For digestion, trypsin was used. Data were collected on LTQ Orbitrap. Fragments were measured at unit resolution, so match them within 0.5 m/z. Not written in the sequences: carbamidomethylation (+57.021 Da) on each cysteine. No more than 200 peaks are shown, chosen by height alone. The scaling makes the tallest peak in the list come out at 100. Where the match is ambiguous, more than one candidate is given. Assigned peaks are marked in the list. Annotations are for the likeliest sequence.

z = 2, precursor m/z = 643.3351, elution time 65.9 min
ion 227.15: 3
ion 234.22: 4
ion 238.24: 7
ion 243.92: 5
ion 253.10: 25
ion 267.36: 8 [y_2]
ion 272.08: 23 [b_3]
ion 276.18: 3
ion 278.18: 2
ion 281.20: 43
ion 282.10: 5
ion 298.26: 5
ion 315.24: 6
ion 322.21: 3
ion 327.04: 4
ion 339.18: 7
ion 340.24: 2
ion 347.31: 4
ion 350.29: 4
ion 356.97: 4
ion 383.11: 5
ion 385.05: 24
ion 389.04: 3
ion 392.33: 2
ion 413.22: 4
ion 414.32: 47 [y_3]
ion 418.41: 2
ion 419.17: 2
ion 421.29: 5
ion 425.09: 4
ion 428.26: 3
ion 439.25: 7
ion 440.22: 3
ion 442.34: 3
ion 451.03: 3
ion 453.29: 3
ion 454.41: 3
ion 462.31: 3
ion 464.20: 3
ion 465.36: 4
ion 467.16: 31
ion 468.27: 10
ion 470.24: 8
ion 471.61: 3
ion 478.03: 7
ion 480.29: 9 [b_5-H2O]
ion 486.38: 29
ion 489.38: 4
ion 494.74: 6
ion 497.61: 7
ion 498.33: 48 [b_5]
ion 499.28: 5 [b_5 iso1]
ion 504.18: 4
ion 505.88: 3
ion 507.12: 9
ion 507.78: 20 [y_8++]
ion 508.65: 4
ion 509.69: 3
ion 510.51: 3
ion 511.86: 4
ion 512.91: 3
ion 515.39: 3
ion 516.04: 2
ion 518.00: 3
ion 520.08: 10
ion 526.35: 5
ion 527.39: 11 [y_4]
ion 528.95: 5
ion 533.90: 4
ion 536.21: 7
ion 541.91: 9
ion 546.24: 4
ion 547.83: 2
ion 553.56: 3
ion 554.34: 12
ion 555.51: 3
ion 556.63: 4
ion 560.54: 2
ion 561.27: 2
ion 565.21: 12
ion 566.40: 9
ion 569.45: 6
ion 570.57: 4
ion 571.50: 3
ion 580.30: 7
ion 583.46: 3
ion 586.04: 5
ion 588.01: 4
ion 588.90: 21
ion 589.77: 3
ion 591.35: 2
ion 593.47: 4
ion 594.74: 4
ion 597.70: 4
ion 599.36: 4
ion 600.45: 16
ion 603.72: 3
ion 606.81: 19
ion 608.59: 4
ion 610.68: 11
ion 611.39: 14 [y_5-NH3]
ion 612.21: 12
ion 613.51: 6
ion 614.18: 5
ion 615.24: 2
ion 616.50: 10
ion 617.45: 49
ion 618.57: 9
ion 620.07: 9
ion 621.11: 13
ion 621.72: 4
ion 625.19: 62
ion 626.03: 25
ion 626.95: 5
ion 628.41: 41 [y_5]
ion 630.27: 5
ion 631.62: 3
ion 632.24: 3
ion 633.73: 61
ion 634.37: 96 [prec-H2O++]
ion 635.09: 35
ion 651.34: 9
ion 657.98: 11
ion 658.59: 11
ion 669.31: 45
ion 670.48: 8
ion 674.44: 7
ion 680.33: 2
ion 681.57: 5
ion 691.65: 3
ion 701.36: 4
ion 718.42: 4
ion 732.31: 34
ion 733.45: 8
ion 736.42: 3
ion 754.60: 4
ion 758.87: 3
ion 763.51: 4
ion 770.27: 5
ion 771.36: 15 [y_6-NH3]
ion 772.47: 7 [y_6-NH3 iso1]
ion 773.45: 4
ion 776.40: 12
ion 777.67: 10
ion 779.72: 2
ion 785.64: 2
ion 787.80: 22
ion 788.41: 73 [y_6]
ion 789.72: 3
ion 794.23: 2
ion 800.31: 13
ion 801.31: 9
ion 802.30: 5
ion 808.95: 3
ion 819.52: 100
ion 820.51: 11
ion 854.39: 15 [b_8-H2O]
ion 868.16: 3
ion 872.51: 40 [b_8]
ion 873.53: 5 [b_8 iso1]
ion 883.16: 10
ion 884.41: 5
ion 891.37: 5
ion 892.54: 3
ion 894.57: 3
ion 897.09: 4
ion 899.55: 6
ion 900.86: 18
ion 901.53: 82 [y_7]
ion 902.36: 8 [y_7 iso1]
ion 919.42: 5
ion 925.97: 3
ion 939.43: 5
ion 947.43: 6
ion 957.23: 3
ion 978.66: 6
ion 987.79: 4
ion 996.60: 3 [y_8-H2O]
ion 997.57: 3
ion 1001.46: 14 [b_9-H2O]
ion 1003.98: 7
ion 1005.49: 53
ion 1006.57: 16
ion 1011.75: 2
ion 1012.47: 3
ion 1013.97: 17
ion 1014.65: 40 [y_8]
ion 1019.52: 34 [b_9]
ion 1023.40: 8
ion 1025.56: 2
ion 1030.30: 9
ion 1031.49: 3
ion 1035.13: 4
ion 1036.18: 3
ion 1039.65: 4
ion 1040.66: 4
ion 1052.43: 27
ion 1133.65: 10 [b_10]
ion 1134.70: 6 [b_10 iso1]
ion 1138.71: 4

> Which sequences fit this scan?
DGVILCTLM[+15.9949]NK[+6.0201]
Match confidence: very high, 99%

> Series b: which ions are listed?
b3, b5, b8, b9 and b10.

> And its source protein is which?
Calponin-2 (Cnn2, Q08093), residues 56 to 66.

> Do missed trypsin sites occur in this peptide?
There are none.